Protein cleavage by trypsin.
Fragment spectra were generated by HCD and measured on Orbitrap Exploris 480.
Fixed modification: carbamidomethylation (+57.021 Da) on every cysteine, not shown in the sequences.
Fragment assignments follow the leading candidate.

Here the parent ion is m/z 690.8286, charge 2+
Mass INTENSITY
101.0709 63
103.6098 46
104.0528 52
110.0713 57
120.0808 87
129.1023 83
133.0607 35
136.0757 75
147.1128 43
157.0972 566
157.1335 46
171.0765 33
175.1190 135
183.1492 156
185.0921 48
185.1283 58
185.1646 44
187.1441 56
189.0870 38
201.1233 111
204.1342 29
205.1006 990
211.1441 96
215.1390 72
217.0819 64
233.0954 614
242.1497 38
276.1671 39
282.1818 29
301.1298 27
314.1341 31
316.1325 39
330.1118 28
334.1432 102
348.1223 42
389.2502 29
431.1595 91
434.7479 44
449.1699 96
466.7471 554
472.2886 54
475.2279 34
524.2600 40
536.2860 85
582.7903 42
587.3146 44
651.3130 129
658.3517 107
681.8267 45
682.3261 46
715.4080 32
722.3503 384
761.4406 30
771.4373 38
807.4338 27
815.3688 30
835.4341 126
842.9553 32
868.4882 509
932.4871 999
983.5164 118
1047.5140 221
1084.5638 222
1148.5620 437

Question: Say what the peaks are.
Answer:
| m/z | ion |
|---|---|
| 175.1190 | y1 |
| 276.1671 | y2 |
| 389.2502 | y3 |
| 536.2860 | y4 |
| 651.3130 | y5 |
| 722.3503 | y6 |
| 835.4341 | y7 |
| 932.4871 | y8 |
| 466.7471 | y8++ |
| 1047.5140 | y9 |
| 524.2600 | y9++ |
| 1148.5620 | y10 |
| 233.0954 | b2 |
| 334.1432 | b3 |
| 449.1699 | b4 |
| 472.2886 | y4-CH4SO |
| 587.3146 | y5-CH4SO |
| 658.3517 | y6-CH4SO |
| 771.4373 | y7-CH4SO |
| 868.4882 | y8-CH4SO |
| 434.7479 | y8-CH4SO++ |
| 983.5164 | y9-CH4SO |
| 1084.5638 | y10-CH4SO |
| 316.1325 | b3-H2O |
| 431.1595 | b4-H2O |
| 205.1006 | a2 |
| 681.8267 | precursor-H2O++ |
| 157.1335 | internal IA-CO |
| 183.1492 | internal PI-CO |
| 185.1283 | internal IA |
| 187.1441 | internal LT-CO |
| 189.0870 | internal TD-CO |
| 211.1441 | internal PI |
| 215.1390 | internal LT |
| 217.0819 | internal TD |
| 282.1818 | internal PIA |
| 314.1341 | internal TDP |
| 330.1118 | internal MTD-H2O |
| 348.1223 | internal MTD |
| 104.0528 | imm. M |
| 682.3261 | precursor-H2O++ 13C |

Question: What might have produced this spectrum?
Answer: TMTDPIADM(ox)LTR - 99%

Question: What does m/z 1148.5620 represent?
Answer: Assignment for m/z 1148.5620: y10, i.e. the last 10 residues (TDPIADMLTR), charge 1+.

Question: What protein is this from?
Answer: Small ribosomal subunit protein uS8 (rpsH, A0A2A2UIA6, Streptomyces albidoflavus), residues 2 to 13; number of other genes with the same peptide: 1.

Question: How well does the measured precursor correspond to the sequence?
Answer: A theoretical m/z of 690.8285 puts the error at +0.1 ppm.